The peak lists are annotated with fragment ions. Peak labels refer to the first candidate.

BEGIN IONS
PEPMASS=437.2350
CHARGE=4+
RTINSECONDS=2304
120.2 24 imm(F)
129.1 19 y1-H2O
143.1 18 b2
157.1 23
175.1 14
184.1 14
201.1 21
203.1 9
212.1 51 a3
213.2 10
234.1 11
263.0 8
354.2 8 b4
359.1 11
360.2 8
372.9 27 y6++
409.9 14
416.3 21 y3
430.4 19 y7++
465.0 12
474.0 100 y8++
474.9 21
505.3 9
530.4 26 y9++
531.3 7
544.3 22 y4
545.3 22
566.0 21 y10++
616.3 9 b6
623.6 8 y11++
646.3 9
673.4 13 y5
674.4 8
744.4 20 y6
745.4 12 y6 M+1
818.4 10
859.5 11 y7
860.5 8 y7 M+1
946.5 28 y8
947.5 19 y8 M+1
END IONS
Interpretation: AAPNFDALSDAEKLRK (prob. 99%)
Mods: none
Formula: C76H124N22O25
Monoisotopic mass: 1744.9108 Da
Mass error: +0.1 ppm
Explained intensity: 67%
Bond coverage: 11 of 15
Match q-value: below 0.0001
Precursor neutral mass: 1744.911 Da

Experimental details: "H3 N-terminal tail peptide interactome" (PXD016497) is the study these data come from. This one is from Xenopus laevis. Experimental condition: material: egg extract; extract: biotinylated H3.3 N-terminal tail peptide pull-down, streptavidin beads. The protease here was trypsin. The instrument was Orbitrap Fusion, and the fragmentation method was HCD. Low-resolution MS/MS; allow 0.5 m/z on fragment masses.